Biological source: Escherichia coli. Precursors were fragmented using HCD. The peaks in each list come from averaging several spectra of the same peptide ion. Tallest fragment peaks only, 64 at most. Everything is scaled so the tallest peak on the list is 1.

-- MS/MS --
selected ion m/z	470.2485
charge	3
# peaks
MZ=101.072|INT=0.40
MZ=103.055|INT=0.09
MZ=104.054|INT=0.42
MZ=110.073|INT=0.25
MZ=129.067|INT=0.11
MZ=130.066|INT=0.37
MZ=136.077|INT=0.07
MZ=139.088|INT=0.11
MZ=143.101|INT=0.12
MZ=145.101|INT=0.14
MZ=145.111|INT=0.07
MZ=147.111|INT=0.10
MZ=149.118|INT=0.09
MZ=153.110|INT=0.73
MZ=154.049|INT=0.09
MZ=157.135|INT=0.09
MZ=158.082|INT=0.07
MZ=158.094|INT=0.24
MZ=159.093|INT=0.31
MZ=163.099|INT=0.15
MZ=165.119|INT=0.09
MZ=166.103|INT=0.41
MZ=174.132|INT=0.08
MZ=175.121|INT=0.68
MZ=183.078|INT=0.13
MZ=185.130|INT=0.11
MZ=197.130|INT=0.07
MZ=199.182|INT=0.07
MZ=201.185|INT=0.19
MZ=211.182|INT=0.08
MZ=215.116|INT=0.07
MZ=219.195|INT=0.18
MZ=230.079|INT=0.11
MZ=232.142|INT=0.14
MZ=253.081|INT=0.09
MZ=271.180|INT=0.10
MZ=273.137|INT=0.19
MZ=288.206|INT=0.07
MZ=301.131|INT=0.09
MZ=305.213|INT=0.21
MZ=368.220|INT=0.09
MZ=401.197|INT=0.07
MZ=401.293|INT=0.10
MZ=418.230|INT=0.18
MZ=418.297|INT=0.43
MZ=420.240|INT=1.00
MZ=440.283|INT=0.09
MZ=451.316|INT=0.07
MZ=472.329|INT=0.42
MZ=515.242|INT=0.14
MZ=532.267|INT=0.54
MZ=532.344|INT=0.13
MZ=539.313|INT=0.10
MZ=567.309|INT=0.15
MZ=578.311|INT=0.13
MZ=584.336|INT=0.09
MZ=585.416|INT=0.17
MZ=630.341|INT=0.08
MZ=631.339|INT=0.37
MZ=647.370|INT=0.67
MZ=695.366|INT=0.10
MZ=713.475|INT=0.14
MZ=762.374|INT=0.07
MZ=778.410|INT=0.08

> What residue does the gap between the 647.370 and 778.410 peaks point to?
That is a gap of 131.040, so it matches methionine (M) (residue mass 131.040).

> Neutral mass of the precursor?
Applying (m/z − 1.00728) × 3 yields 1407.724 Da.

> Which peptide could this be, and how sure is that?
1. (+304.21)-LNDMVNWGR [very high]

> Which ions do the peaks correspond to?
y1+ at 175.121, y2+ at 232.142, y3+ at 418.230, y4+ at 532.267, y5+ at 631.339, y6+ at 762.374, b1+ at 418.297, b2+ at 532.344, b3+ at 647.370, b4+ at 778.410, y1-NH3+ at 158.094, y2-NH3+ at 215.116, y3-NH3+ at 401.197, y4-NH3+ at 515.242, b3-NH3+ at 630.341, imm M at 104.054, imm W at 159.093, intact tag at 305.213

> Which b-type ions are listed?
b1, b2, b3 and b4.

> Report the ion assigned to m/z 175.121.
The signal at m/z 175.121 corresponds to y1+, namely the last residue (R), charge 1+.

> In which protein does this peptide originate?
NADH-quinone oxidoreductase subunit B (nuoB, P0AFC7), residues 42 to 50.

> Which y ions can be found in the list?
y1, y2, y3, y4, y5 and y6.